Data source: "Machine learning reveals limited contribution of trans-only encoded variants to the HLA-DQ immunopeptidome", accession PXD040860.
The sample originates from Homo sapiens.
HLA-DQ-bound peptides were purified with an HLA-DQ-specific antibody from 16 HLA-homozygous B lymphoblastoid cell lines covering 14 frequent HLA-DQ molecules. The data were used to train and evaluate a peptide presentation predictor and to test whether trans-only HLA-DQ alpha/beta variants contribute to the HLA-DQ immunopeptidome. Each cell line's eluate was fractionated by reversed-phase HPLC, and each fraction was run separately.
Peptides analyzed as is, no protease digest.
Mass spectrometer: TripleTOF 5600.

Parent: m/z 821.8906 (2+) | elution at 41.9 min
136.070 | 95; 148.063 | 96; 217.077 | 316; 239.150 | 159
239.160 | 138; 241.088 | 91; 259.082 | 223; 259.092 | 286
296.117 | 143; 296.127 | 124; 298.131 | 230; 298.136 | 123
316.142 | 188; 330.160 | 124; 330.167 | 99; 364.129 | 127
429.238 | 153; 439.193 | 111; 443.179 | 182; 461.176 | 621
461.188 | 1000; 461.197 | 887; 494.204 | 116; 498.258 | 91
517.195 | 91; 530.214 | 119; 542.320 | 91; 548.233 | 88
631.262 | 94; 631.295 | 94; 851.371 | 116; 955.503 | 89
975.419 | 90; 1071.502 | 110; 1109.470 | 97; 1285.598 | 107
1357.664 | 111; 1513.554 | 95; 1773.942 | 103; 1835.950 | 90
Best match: VSEIISYWGFPSEE
Probability correct: 99%
Modifications: none | Backbone bonds with an ion: 7 of 13 | Protein match: Lysosomal acid lipase/cholesteryl ester hydrolase (LIPA, P38571) | Protein's organism: Homo sapiens | Order not fixed by the main ion series: V1-E3, S6-Y7, W8-F10, S12-E13
Peak assignments: y1 148.06 | y2-H2O 259.09 | b3-H2O 298.14 | b3 316.14 | int. SEI 330.17 | y3 364.13 | b4 429.24 | y4-H2O 443.18 | y4 461.19 | int. FPSE 461.20 | int. SYWG 494.20 | b5 542.32 | y7 851.37